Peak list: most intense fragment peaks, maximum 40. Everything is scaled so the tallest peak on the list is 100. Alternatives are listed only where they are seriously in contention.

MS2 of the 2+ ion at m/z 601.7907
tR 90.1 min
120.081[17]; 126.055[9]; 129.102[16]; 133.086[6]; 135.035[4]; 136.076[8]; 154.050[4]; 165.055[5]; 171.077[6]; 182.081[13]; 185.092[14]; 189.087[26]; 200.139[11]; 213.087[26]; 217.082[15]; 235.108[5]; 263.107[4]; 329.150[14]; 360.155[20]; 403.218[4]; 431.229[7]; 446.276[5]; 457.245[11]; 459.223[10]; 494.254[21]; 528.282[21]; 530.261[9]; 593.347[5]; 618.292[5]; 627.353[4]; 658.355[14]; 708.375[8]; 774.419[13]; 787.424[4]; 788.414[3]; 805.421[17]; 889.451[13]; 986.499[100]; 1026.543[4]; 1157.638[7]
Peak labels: 182.081 y1, 329.150 y2, 457.245 y3, 528.282 y4, 627.353 y5, 774.419 y6, 889.451 y7, 986.499 y8, 217.082 b2, 189.087 a2, 185.092 PD-CO internal, 200.139 AK internal, 213.087 PD internal, 360.155 PDF internal, 446.276 FVAK internal, 459.223 PDFV internal, 530.261 PDFVA internal, 658.355 PDFVAK internal, 120.081 Imm-F, 136.076 Imm-Y
Best hit: SEPDFVAKFY, probability 99%
Elemental formula: C58H79N11O17
Calculated monoisotopic mass: 1201.5655 Da
Error: +1.1 ppm
Explained intensity: 72%
Backbone bonds with an ion: 8 of 9
Organism: Homo sapiens
Stretches of unproven order: S1-E2

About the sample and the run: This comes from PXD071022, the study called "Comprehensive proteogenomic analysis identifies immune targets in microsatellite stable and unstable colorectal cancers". Derived from Homo sapiens. No digest: the peptides were measured without adding a protease. The data come from Orbitrap Ascend.